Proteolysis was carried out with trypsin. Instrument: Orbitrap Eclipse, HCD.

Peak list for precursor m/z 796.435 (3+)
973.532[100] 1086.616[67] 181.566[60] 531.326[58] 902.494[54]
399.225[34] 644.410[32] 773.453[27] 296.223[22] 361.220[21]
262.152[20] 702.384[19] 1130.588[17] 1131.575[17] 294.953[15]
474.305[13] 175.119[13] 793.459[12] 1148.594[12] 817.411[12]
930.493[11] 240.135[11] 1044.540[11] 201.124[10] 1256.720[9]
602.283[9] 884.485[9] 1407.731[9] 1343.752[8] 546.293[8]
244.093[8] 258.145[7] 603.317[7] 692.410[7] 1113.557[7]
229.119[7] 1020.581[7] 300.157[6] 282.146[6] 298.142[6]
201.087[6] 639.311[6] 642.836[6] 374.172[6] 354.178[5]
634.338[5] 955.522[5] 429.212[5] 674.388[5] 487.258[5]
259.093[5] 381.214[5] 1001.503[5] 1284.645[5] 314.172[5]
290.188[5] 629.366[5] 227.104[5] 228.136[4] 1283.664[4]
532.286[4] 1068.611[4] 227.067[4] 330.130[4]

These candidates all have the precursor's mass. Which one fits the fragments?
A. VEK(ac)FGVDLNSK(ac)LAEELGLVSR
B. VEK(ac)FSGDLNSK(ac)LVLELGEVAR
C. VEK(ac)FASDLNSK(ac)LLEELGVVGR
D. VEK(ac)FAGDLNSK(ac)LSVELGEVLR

Option A. b and y ions matched: 21 for A, 4 for B, 4 for C and 4 for D.

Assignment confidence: 0.90
Peak identities:
175.119  y1
201.087  internal AE
201.124  a2
228.136  internal LN
229.119  b2
240.135  internal SK(ac)-H2O
258.145  internal SK(ac)
259.093  internal EE
262.152  y2
282.146  internal EK(ac)-H2O
300.157  internal EK(ac)
314.172  internal LAE
330.130  internal AEE
361.220  y3
381.214  b3-H2O
399.225  b3
474.305  y4
531.326  y5
546.293  b4
603.317  b5
644.410  y6
674.388  a6
702.384  b6
773.453  y7
817.411  b7
884.485  y8-H2O
902.494  y8
930.493  b8
955.522  y9-H2O
973.532  y9
1044.540  b9
1068.611  y10-H2O
1086.616  y10
1113.557  b10-H2O
1131.575  b10
1256.720  y11
1283.664  b11-H2O
1284.645  b11-NH3
1343.752  y12